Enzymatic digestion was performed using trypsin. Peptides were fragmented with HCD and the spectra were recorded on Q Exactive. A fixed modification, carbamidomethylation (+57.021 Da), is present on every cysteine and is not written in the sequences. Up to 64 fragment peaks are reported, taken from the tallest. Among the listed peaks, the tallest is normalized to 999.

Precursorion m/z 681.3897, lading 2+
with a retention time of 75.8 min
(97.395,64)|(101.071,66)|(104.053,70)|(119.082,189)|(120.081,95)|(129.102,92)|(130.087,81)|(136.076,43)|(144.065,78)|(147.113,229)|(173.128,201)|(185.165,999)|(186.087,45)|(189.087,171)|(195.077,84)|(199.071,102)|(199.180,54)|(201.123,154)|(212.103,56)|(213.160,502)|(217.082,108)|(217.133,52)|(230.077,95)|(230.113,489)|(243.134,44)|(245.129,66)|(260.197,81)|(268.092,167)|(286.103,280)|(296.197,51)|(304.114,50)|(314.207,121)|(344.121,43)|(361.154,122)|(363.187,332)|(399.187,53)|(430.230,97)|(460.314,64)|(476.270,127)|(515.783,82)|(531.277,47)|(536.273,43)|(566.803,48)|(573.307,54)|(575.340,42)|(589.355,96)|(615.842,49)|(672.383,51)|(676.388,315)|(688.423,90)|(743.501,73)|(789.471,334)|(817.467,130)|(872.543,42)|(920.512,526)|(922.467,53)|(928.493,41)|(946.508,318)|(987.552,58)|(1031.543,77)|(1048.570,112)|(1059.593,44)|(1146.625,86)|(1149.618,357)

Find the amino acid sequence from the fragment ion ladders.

Precursor record: m/z 681.3897 | charge 2+ | neutral mass 1360.765 Da.

y ladder, starting at 19.018 for water plus a proton, read from the C-terminus:
y1 147.113: +128.095 = K
y3 363.187: +216.074 = a mass that would fit D + T, or E + S
y4 476.270: +113.083 = L/I
y5 589.355: +113.085 = L/I
y6 676.388: +87.033 = S
y7 789.471: +113.083 = L/I
y8 920.512: +131.041 = M
y9 1048.570: +128.058 = Q
y10 1149.618: +101.048 = T
Taking the last y ion from MH+ leaves 212.15 = a mass that would fit L/I + V

b series, N-terminal residue first, counted from a proton (1.007):
b2 213.160: +212.153 = a mass that would fit L/I + V
b3 314.207: +101.047 = T
b5 573.307: +259.100 = a mass that would fit C(+57.02) + V, or M + Q

Result: [212.153 Da]TQMLSLL[216.074 Da]K, incomplete where a mass is shown. I and L are not distinguished.

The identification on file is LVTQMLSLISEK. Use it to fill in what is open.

- LV: calculated 212.152, observed 212.153
- SE: calculated 216.075, observed 216.074
Its calculated mass is 1360.764 Da, and the precursor gives 1360.765.

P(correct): 0.99
Matched peaks:
imm. Q	101.071
imm. M	104.053
y1-H2O	129.102
y1-NH3	130.087
y1	147.113
int VT-CO	173.128
a2	185.165
int SE-CO	189.087
int SE-H2O	199.071
int VT	201.123
int TQ-H2O	212.103
b2	213.160
int SE	217.082
int TQ	230.113
b3-H2O	296.197
b3	314.207
int TQM	361.154
y3	363.187
y4	476.270
y9-H2O++	515.783
y10-NH3++	566.803
b5	573.307
y5	589.355
y11-H2O++	615.842
p-H2O++	672.383
y6	676.388
y7	789.471
y8	920.512
y9-NH3	1031.543
y9	1048.570
y10	1149.618